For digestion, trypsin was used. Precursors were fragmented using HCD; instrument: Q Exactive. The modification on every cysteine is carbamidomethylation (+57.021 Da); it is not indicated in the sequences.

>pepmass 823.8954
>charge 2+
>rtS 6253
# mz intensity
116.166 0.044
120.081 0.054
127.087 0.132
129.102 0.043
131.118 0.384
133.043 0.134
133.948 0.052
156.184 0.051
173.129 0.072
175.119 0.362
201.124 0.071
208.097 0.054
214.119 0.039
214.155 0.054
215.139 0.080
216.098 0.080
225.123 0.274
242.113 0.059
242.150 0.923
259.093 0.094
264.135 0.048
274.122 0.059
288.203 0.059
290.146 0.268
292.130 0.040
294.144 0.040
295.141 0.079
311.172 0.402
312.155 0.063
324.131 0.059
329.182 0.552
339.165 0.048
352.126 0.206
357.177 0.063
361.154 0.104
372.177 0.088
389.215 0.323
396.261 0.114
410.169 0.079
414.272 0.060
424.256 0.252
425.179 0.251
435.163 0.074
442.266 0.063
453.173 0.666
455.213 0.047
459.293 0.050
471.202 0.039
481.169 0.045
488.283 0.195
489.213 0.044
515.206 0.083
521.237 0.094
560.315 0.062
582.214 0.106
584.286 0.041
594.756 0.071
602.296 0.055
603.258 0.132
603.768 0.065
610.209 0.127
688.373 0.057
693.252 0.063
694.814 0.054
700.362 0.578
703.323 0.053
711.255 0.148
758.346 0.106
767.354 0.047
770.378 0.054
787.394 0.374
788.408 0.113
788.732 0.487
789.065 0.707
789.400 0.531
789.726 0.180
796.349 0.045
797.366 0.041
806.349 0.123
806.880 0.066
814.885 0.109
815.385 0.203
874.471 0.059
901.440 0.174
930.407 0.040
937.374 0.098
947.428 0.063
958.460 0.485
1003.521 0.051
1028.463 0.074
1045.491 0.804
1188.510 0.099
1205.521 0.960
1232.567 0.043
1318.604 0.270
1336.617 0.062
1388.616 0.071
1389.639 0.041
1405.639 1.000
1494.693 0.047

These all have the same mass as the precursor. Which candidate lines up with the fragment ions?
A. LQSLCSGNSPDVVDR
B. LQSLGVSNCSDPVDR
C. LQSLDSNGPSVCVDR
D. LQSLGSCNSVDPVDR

(A)

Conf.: very high, 99%
Assigned peaks: {"175.119": "y1", "290.146": "y2", "389.215": "y3", "488.283": "y4", "700.362": "y6", "787.394": "y7", "901.440": "y8", "958.460": "y9", "1045.491": "y10", "1205.521": "y11", "1318.604": "y12", "1405.639": "y13", "703.323": "y13++", "767.354": "y14++", "242.150": "b2", "329.182": "b3", "442.266": "b4", "602.296": "b5", "947.428": "b9", "1028.463": "y10-NH3", "594.756": "y11-NH3++", "1388.616": "y13-NH3", "694.814": "y13-NH3++", "758.346": "y14-H2O++", "225.123": "b2-NH3", "311.172": "b3-H2O", "312.155": "b3-NH3", "424.256": "b4-H2O", "584.286": "b5-H2O", "930.407": "b9-NH3", "214.155": "a2", "414.272": "a4", "814.885": "precursor-H2O++", "815.385": "precursor-NH3++", "173.129": "internal SL-CO", "201.124": "internal SL", "216.098": "internal QS", "274.122": "internal LC", "361.154": "internal SLC", "489.213": "internal QSLC", "133.043": "imm(C(cam))"}